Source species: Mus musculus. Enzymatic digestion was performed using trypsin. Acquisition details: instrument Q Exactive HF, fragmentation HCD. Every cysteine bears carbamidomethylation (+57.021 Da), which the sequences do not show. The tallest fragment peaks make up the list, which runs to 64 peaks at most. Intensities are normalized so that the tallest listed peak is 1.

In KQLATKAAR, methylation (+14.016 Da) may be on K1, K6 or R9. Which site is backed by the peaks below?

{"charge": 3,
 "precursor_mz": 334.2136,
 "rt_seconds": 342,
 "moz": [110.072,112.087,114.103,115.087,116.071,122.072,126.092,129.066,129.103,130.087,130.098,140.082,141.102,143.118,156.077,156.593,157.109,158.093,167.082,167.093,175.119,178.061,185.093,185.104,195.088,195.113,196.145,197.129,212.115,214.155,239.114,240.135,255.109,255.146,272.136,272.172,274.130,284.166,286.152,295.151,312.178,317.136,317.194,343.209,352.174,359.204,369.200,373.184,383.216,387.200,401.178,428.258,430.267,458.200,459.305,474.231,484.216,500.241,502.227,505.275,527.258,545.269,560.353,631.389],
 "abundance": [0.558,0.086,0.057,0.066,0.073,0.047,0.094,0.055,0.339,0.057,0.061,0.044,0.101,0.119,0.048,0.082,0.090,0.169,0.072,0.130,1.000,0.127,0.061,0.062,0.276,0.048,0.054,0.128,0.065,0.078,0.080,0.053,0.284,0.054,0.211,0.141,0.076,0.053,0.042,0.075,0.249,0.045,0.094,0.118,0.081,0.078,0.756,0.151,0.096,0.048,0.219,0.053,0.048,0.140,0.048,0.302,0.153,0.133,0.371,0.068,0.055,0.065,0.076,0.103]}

So it is K6: KQLATK[+14.0157]AAR. Ion evidence (y1 at 175.119 and y3 at 317.194) fits K6, not R9. It is K6, and not K1, that fits y4 at 459.305, y5 at 560.353 and y6 at 631.389.

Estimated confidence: 0.90
Matched peaks:
  175.119 y1
  158.093 y1-17
  631.389 y6
  317.194 y3
  157.109 y1-18
  112.087 immonium R-17
  560.353 y5
  428.258 y8-17^2
  240.135 b2-17
  459.305 y4